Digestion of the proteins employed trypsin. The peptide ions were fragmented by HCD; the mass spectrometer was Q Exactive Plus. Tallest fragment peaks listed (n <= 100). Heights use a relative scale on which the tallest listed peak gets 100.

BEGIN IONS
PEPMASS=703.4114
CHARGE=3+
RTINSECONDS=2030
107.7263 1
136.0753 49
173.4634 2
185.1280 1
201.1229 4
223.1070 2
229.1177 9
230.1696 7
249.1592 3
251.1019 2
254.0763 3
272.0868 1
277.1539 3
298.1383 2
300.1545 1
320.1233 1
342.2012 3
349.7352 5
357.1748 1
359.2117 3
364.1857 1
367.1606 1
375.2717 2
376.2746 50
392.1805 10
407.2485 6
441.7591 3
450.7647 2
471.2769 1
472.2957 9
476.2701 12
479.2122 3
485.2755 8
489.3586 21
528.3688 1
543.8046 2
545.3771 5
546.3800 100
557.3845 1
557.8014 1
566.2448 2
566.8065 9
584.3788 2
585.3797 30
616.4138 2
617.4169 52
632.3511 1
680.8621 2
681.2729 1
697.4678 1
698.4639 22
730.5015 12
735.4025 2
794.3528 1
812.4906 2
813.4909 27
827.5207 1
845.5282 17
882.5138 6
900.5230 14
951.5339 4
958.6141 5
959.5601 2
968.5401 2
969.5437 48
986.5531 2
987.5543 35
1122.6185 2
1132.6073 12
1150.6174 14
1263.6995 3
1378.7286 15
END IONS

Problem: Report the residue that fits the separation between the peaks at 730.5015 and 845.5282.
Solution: The separation is 115.0267, consistent with aspartate (D) at residue mass 115.0269.

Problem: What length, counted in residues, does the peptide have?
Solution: Number of residues: 15.

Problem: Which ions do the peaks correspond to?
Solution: 376.2746 y1, 489.3586 y2, 546.3800 y3, 617.4169 y4, 730.5015 y5, 845.5282 y6, 958.6141 y7, 359.2117 b1, 472.2957 b2, 585.3797 b3, 698.4639 b4, 813.4909 b5, 900.5230 b6, 987.5543 b7, 1150.6174 b8, 1263.6995 b9, 1378.7286 b10, 528.3688 y3-H2O, 827.5207 y6-H2O, 882.5138 b6-H2O, 969.5437 b7-H2O, 1132.6073 b8-H2O, 557.3845 a3, 959.5601 a7, 1122.6185 a8, 185.1280 int(LA), 201.1229 int(LD-CO), 223.1070 int(SY-CO), 229.1177 int(LD), 249.1592 int(YL-CO), 251.1019 int(SY), 277.1539 int(YL), 300.1545 int(DLA), 342.2012 int(ILD), 357.1748 int(DLAG), 364.1857 int(SYL), 392.1805 int(YLD), 479.2122 int(SYLD), 136.0753 immonium Y, 230.1696 intact tag

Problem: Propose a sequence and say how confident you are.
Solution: [TMT6plex]-EIILDSSYLDLAGIK[TMT6plex]
Conf.: secure
Next best: none close

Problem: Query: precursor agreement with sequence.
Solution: Calculation gives m/z 703.4133, hence an error of -2.8 ppm.

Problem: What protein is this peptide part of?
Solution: Peptidase M1 leukotriene A4 hydrolase/aminopeptidase C-terminal domain-containing protein (CTHT_0062520, G0SE57, Chaetomium thermophilum), residues 52 to 66.

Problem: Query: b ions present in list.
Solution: b1, b2, b3, b4, b5, b6, b7, b8, b9 and b10.

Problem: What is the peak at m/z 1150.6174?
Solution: m/z 1150.6174 is assigned as b8, that is, the first 8 residues (EIILDSSY), charge 1+.